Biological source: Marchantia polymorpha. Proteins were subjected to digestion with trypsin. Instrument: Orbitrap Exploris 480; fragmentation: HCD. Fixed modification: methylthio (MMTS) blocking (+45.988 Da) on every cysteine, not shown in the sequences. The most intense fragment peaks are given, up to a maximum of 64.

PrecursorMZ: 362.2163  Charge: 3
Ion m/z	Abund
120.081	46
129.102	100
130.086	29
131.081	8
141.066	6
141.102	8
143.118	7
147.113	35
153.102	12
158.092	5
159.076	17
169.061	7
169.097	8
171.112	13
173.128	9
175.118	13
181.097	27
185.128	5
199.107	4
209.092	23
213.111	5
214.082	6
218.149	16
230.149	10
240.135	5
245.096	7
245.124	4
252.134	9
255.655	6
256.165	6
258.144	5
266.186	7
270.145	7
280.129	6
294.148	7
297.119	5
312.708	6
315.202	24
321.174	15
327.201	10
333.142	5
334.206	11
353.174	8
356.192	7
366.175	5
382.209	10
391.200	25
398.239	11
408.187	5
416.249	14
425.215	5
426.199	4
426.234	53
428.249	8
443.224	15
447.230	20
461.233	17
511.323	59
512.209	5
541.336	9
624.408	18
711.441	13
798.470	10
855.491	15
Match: KTGSSLIT[Dehydrated]PAK 60%
Matched peaks:
y1-H2O	129.102
y1-NH3	130.086
y1	147.113
y2	218.149
b2	230.149
T[Dehydrated]PA internal	252.134
y5++	256.165
b3-NH3	270.145
y6++	312.708
y3	315.202
TGSS internal	333.142
b4-H2O	356.192
y4	398.239
y9++	428.249
b5-H2O	443.224
b5	461.233
y5	511.323
y6	624.408
y7	711.441
y8	798.470
y9	855.491